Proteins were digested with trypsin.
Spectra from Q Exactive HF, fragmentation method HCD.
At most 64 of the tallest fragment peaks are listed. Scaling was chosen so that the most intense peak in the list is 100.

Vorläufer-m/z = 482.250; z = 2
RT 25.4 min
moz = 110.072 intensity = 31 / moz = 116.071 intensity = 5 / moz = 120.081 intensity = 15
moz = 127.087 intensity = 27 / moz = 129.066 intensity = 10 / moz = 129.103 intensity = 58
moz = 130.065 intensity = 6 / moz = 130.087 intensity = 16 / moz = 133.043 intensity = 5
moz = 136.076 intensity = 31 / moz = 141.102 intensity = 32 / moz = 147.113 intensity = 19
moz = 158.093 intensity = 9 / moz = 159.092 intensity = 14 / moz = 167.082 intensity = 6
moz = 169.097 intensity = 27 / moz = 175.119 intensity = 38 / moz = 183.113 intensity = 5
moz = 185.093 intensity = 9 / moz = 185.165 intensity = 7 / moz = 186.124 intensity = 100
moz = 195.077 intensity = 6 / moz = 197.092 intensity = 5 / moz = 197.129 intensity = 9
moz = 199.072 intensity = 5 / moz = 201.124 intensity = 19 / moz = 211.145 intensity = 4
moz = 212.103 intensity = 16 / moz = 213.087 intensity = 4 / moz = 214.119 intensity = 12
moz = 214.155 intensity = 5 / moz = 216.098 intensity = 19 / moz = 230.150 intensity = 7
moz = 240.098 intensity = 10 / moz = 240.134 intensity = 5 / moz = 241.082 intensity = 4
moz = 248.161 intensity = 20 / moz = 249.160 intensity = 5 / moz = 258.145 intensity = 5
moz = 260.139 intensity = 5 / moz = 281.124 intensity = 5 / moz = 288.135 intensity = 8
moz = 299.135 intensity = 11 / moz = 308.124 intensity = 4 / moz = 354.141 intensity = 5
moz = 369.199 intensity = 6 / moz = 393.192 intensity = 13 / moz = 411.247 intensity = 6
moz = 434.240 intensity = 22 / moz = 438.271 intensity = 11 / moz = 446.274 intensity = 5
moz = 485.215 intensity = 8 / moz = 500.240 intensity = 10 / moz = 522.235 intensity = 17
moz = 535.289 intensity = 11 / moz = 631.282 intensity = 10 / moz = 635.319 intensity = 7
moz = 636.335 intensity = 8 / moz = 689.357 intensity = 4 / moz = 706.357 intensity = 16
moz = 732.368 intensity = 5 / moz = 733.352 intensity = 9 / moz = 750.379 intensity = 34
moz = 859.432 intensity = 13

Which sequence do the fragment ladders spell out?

The neutral mass of the precursor (m/z 482.250, 2+) is 962.485 Da.

y series | from C-terminus | start H2O + H+ (19.018):
y1 147.113: +128.095 = K
y2 248.161: +101.048 = T
y3 434.240: +186.079 = W
y4 535.289: +101.049 = T
y5 636.335: +101.046 = T
y6 750.379: +114.044 = N
Last y ion to whole peptide (MH+): 213.11 = a gap consistent with G + R, or N + V

Partial sequence: [gap 213.11]NTTWTK.

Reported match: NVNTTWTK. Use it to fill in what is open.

213.11 = NV (calculated 213.111)
Peptide mass: 962.482 Da (calculated).

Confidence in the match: 0.99
Peak identities: 186.12 is a2, 129.10 is y1-H2O, 750.38 is y6, 434.24 is y3, 248.16 is y2, 147.11 is y1, 130.09 is y1-NH3, 159.09 is Imm-W, 214.12 is b2, 535.29 is y4, 733.35 is y6-NH3, 636.34 is y5, 230.15 is y2-H2O, 732.37 is y6-H2O, 197.09 is b2-NH3